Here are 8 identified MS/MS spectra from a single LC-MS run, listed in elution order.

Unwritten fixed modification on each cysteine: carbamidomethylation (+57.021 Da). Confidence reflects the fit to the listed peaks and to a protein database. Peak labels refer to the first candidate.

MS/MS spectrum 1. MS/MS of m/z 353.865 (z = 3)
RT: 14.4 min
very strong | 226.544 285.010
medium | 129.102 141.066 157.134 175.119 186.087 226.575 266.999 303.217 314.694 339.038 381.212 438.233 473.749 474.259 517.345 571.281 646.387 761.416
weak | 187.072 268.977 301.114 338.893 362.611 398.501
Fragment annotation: 175.12 is y1, 303.22 is y2, 517.35 is y4, 646.39 is y5, 761.42 is y6, 381.21 is y6++, 438.23 is y7++, 473.75 is y8++, 314.69 is y5-H2O++, 157.13 is a2, 301.11 is internal AND
Ranked matches:
  IANDETIKR	0.99
Monoisotopic mass: 1058.5720 Da; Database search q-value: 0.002; Observed mass: 1058.573 Da; Residues the ladder does not order: T6-I7

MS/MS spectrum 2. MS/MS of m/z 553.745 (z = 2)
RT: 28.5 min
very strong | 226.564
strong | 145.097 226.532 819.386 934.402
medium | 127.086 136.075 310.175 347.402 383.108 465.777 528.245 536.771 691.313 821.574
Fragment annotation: 310.18 is y2, 528.25 is y4, 691.31 is y5, 819.39 is y7, 934.40 is y8, 145.10 is a2, 136.08 is Imm-Y
Ranked matches:
  ATDGAYSMYK	0.99
Monoisotopic mass: 1105.4750 Da; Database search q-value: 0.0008; Observed mass: 1105.475 Da; Residues the ladder does not order: A1-T2, G4-A5, S7-M8, Y9-K10

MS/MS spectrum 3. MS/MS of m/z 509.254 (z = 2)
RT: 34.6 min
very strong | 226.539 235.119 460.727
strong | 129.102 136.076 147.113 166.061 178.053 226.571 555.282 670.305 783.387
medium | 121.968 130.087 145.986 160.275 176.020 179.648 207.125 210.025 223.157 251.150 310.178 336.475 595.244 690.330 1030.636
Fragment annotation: 147.11 is y1, 310.18 is y2, 555.28 is y5, 670.31 is y6, 783.39 is y7, 460.73 is y8++, 235.12 is b2, 129.10 is y1-H2O, 130.09 is y1-NH3, 207.13 is a2, 223.16 is internal HI-CO, 251.15 is internal HI, 136.08 is Imm-Y
Ranked matches:
  PHIDSGTYK	0.99
Monoisotopic mass: 1016.4927 Da; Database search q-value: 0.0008; Observed mass: 1016.493 Da; Residues the ladder does not order: S5-T7

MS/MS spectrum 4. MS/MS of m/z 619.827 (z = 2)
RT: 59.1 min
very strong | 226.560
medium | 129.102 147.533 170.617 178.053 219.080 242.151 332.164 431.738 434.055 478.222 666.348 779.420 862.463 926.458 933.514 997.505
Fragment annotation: 666.35 is y5, 997.51 is y8, 242.15 is b3, 129.10 is y1-H2O, 862.46 is y7-CH4SO, 332.16 is internal LAM(ox)
Ranked matches:
  GALAM(ox)IYNIEK	0.90
Monoisotopic mass: 1237.6377 Da; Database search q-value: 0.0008; Observed mass: 1237.639 Da; Residues the ladder does not order: G1-L3, A4-I6, Y7-K11

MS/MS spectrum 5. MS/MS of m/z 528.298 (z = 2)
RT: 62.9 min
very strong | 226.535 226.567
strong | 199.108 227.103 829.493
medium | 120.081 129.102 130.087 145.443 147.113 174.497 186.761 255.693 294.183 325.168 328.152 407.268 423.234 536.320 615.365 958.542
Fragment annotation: 147.11 is y1, 294.18 is y2, 407.27 is y3, 615.37 is y5, 829.49 is y7, 958.54 is y8, 227.10 is b2, 328.15 is b3, 325.17 is b6++, 129.10 is y1-H2O, 130.09 is y1-NH3, 199.11 is a2, 120.08 is Imm-F
Ranked matches:
  PETLAHLFK	0.99
Monoisotopic mass: 1054.5811 Da; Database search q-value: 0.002; Observed mass: 1054.581 Da; Residues the ladder does not order: A5-H6

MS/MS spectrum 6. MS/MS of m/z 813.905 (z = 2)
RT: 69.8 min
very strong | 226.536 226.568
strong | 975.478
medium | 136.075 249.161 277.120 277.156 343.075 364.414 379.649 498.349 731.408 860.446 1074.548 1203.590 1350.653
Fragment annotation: 731.41 is y6, 860.45 is y7, 975.48 is y8, 1074.55 is y9, 1203.59 is y10, 1350.65 is y11, 277.16 is b2, 249.16 is a2, 277.12 is internal FE, 136.08 is Imm-Y
Ranked matches:
  IYFEVDEETVVQR	0.99
Monoisotopic mass: 1625.7937 Da; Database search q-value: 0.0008; Observed mass: 1625.795 Da; Residues the ladder does not order: I1-Y2, E8-R13

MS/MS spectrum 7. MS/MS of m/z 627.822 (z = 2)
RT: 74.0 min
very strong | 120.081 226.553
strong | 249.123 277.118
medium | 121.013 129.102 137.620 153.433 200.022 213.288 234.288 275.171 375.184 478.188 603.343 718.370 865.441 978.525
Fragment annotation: 275.17 is y2, 603.34 is y5, 718.37 is y6, 865.44 is y7, 978.53 is y8, 277.12 is b2, 129.10 is y1-H2O, 249.12 is a2, 120.08 is Imm-F
Ranked matches:
  FELFDTNLQK	0.99
Monoisotopic mass: 1253.6292 Da; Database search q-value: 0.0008; Observed mass: 1253.629 Da; Residues the ladder does not order: F1-E2, T6-L8, Q9-K10

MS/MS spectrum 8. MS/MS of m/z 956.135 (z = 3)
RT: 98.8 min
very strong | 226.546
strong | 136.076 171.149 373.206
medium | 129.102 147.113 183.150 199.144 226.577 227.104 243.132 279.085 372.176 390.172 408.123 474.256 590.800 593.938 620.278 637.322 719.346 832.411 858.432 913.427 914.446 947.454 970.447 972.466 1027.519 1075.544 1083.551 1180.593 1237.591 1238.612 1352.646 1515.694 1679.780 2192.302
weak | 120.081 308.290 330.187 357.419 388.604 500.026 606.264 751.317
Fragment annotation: 147.11 is y1, 373.21 is y3, 474.26 is y4, 637.32 is y5, 913.43 is y7, 970.45 is y8, 1083.55 is y9, 1180.59 is y10, 590.80 is y10++, 1237.59 is y11, 1352.65 is y12, 1515.69 is y13, 129.10 is y1-H2O, 120.08 is Imm-F, 136.08 is Imm-Y
Ranked matches:
  VIMMEILDKIYYDGPLGFEYTPEK via the M+2 peak	0.90
Monoisotopic mass: 2863.4064 Da; Observed mass: 2865.383 Da (M+2 peak); Residues the ladder does not order: V1-Y11, F18-E19, P22-E23

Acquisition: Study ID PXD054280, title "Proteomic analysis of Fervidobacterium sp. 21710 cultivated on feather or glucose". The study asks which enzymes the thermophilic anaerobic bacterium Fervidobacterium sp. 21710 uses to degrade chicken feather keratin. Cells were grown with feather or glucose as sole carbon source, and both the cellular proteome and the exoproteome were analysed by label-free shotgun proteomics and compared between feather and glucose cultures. Proteins extracted by bead-beating, short SDS-PAGE migration, single band excised, cysteines alkylated, trypsin digestion; peptides analysed on Orbitrap Exploris 480 in data-dependent mode; spectral counting. Conditions of this sample: organism: Fervidobacterium sp; strain: DSM 21710; genome: CP126500. Protease: trypsin. Spectra from Orbitrap Exploris 480.